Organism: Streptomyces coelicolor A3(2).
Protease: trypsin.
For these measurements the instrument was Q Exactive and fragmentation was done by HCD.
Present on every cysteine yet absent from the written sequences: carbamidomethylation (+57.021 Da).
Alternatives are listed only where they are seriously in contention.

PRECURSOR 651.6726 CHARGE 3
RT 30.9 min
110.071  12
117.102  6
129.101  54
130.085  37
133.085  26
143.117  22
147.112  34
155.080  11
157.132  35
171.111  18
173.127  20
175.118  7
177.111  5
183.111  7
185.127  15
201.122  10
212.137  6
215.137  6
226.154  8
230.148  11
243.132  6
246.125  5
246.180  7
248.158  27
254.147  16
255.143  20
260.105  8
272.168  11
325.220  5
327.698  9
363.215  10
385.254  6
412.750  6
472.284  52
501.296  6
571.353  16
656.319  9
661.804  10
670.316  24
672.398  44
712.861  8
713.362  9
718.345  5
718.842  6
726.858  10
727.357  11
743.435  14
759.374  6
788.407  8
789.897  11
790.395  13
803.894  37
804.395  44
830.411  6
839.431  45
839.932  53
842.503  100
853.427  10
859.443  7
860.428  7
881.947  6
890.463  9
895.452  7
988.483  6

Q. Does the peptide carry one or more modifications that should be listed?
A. No.

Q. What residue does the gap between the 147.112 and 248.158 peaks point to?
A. The gap is 101.046, which matches threonine (T), residue mass 101.048.

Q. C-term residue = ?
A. Lysine, K.

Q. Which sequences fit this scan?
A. VCLREMAHRGELPGVTK (secure)

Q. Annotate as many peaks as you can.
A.
110.071 → imm. H
129.101 → y1-H2O
130.085 → y1-NH3
147.112 → y1
230.148 → y2-H2O
248.158 → y2
254.147 → internal PGV
260.105 → b2
501.296 → y5
661.804 → b11-NH3++
670.316 → b11++
712.861 → y13++
713.362 → y13++ 13C
718.345 → b12-NH3++
718.842 → b12-NH3++ 13C
726.858 → b12++
727.357 → b12++ 13C
803.894 → b14++
804.395 → b14++ 13C
853.427 → b15++

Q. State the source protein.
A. Small ribosomal subunit protein uS14B (rpsZ, P66417), residues 42 to 58.

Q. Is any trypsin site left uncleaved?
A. 2 skipped, after R4 and R9.